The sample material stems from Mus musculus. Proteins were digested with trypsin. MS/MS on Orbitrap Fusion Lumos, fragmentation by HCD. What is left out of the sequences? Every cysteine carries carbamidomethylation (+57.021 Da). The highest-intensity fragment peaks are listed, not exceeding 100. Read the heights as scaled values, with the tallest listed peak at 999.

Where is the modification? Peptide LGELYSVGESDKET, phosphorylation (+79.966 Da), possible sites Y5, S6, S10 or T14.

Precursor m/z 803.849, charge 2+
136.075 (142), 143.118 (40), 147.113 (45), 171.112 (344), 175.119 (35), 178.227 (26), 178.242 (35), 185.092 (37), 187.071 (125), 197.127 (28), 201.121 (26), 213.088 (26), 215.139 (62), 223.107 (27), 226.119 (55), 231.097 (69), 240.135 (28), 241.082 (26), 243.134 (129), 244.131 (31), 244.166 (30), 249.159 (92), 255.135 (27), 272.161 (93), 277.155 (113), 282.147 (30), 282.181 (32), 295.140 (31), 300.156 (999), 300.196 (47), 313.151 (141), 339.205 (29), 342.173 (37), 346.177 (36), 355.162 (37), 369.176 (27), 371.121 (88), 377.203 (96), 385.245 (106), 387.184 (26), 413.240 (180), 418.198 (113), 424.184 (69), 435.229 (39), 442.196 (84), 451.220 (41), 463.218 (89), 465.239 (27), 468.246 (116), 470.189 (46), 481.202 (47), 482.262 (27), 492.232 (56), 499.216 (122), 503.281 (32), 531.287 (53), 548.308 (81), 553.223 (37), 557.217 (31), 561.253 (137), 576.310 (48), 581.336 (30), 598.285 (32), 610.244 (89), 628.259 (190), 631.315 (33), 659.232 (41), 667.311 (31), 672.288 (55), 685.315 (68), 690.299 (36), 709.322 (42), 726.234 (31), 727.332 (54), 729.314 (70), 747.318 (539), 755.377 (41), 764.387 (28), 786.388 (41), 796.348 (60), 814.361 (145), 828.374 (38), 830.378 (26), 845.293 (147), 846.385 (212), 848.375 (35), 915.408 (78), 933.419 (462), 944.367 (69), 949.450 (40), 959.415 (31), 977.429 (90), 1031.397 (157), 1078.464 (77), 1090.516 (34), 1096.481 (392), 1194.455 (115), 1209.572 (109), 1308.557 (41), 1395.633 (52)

The site that agrees with y5 at 659.232, y7 at 845.293 and y8 at 944.367 is S10 and not S6. The assignment to S10 agrees with y3 at 377.203 and y4 at 492.232, while the assignment to T14 does not. With the modification on S10 there is a fit to y7 at 845.293, y8 at 944.367 and y9 at 1031.397; with it on Y5 there is not. Modified at S10: LGELYSVGES[+79.9663]DKET.

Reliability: firm, 98%
Peak labels: immonium Y = 136.075, a2 = 143.118, b2 = 171.112, int. GE = 187.071, int. EL-CO = 215.139, y2-H2O = 231.097, int. EL = 243.134, int. DK = 244.131, int. LY-CO = 249.159, a3 = 272.161, int. LY = 277.155, b3-H2O = 282.147, b3 = 300.156, y3 = 377.203, a4 = 385.245, b4 = 413.240, int. GELY = 463.218, y4 = 492.232, a5 = 548.308, y5-H3PO4 = 561.253, b5 = 576.310, y5 = 659.232, y6-H3PO4 = 690.299, y13++ = 747.318, y7 = 845.293, y8-H3PO4 = 846.385, y9-H3PO4 = 933.419, y8 = 944.367, y9 = 1031.397, y10-H3PO4 = 1096.481, y10 = 1194.455, y11-H3PO4 = 1209.572, y13-H3PO4 = 1395.633